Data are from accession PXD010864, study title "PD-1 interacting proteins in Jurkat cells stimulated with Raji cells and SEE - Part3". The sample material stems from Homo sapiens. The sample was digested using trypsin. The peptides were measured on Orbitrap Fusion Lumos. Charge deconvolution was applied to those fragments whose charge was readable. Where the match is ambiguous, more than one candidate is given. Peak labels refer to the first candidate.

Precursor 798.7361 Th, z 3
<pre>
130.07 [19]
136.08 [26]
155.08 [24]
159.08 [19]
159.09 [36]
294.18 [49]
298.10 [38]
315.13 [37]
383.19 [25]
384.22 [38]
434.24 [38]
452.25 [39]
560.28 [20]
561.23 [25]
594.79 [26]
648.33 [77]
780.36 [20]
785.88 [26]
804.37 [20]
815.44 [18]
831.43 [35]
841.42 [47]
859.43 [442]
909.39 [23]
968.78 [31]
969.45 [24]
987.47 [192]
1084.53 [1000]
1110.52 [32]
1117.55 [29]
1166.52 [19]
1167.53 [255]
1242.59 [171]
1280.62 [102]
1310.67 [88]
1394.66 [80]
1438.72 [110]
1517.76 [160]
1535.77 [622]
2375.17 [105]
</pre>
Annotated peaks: 987.47 -> y9 | 1084.53 -> y10 | 1242.59 -> y12 | 1438.72 -> y14 | 1535.77 -> y15 | 859.43 -> b7 | 1310.67 -> b12 | 1517.76 -> y15-H2O | 841.42 -> b7-H2O | 831.43 -> a7 | 159.08 -> internal-GT | 294.18 -> internal-PPV | 383.19 -> internal-TPPS | 452.25 -> internal-PPVGT | 159.09 -> immonium W
ID: (+57.02)-KISSEAWPPVGTPPSSESEPVR (confidence 30%) or K(+57.02)ISSEAWPPVGTPPSSESEPVR (confidence 5%)
Measured neutral mass: 2393.186 Da